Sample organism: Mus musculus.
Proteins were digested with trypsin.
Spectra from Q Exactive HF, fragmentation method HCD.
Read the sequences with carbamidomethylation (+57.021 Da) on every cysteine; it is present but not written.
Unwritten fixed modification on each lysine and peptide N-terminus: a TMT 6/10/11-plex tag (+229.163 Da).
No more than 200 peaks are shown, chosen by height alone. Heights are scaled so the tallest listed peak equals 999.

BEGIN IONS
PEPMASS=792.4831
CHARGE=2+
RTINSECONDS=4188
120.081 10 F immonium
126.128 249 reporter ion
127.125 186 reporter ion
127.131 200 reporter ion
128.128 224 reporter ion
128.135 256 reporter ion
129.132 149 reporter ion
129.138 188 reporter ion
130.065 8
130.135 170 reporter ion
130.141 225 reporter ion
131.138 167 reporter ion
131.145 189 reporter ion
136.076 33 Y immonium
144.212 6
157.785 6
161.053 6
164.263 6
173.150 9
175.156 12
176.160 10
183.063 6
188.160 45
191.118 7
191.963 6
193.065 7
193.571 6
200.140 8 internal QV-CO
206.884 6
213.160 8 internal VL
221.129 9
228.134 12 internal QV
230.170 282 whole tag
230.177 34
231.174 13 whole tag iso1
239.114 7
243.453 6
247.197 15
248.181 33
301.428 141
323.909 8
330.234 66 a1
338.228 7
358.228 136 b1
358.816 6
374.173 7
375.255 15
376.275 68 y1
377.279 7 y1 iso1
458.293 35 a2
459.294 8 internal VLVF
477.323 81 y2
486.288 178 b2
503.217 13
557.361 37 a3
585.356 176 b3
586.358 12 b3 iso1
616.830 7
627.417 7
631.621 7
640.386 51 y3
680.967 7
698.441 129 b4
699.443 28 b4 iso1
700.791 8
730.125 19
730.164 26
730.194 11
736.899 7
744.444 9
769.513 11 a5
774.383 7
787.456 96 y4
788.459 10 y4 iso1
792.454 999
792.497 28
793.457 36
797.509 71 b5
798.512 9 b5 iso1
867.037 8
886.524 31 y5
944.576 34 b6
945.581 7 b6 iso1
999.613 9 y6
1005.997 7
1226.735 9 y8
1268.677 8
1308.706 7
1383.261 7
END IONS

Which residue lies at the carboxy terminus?
K, lysine.

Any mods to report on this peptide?
No reportable modification.

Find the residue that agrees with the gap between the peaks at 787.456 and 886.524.
Measured gap 99.068 versus residue mass 99.068: a match to valine (V).

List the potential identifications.
QQVLVFYTK - 99%

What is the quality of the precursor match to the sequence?
The theoretical value, m/z 792.4817, yields a relative error of +1.8 ppm.

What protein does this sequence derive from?
FHF complex subunit HOOK interacting protein 2A (Fhip2a, Q8CDM8), residues 105 to 113.

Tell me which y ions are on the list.
y1, y2, y3, y4, y5, y6 and y8.